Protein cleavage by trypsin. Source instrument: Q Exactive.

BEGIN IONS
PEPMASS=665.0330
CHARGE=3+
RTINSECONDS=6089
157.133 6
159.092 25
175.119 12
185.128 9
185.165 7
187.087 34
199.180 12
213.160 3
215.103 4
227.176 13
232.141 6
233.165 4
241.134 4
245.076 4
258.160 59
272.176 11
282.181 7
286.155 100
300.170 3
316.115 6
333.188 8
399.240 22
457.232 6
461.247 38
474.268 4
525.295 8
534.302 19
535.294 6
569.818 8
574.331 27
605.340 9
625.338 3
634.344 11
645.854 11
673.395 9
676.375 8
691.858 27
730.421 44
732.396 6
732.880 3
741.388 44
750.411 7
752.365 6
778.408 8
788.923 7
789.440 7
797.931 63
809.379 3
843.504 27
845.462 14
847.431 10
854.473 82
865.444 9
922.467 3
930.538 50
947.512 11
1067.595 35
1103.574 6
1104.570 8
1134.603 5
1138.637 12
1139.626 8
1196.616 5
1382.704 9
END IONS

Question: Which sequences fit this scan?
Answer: VWLLVDEAHSLGVLGATGR
Est. probability: 99%

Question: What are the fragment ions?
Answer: {"imm W": 159.09, "y_1": 175.12, "internal LV-CO": 185.17, "internal LL-CO": 199.18, "internal LV": 213.16, "internal VD": 215.10, "internal LL": 227.18, "y_2": 232.14, "internal DE": 245.08, "a_2": 258.16, "internal WL-CO": 272.18, "b_2": 286.16, "internal WL": 300.17, "internal DEA": 316.12, "y_3": 333.19, "b_3": 399.24, "internal LVDE": 457.23, "y_5": 461.25, "y_11-H2O++": 525.30, "y_11++": 534.30, "y_12++": 569.82, "y_6": 574.33, "y_13-H2O++": 625.34, "y_13++": 634.34, "y_7": 673.40, "y_14++": 691.86, "y_8": 730.42, "y_15-NH3++": 732.88, "y_15++": 741.39, "y_16-H2O++": 788.92, "y_16++": 797.93, "y_9": 843.50, "y_17-H2O++": 845.46, "y_17++": 854.47, "y_10": 930.54, "y_18++": 947.51, "y_11": 1067.60, "y_12": 1138.64, "y_14": 1382.70}